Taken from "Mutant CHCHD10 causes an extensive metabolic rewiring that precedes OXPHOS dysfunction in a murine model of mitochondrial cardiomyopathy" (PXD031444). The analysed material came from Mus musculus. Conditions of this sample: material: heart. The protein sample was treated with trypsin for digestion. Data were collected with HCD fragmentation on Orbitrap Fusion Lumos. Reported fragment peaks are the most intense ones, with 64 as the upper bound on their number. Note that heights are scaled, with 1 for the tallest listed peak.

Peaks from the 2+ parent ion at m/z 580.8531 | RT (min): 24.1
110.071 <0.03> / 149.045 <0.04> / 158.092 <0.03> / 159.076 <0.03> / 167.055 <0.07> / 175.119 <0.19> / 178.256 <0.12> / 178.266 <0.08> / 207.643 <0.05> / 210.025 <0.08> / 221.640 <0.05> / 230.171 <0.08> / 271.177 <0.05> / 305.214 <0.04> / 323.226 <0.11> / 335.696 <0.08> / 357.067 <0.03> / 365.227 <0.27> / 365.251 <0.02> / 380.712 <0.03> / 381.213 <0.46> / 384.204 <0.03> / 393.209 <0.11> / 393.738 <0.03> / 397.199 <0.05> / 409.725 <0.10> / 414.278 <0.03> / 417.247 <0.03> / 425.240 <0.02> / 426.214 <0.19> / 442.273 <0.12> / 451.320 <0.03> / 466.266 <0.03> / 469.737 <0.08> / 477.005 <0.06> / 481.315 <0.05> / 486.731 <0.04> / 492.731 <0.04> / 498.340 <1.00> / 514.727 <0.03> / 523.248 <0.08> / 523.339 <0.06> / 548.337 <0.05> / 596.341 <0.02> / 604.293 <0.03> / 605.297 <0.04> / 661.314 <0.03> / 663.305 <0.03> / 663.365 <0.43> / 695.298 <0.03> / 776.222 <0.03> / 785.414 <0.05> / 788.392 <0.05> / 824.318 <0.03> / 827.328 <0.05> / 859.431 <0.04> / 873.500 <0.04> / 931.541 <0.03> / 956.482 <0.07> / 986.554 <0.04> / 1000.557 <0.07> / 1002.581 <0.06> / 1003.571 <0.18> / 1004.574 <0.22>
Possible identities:
#1 DK[TMTpro]DPILR | 99%
Modified residues: a TMTpro tag on K2
Elemental formula: C45[13C]7H90N12[15N]2O15
Calculated mass: 1159.6886 Da
Backbone bonds with an ion: 6 of 6
Source protein: 26S proteasome non-ATPase regulatory subunit 1 (Psmd1, Q3TXS7)
Protein positions: 573-579
Fragment assignments:
498.340: y_4
663.365: b_3
175.119: y_1
523.339: y_6^2
548.337: b_2
271.177: y_2-NH3
481.315: y_4-NH3
305.214: whole tag
873.500: b_5
158.092: y_1-NH3
380.712: b_4^2
596.341: y_5-NH3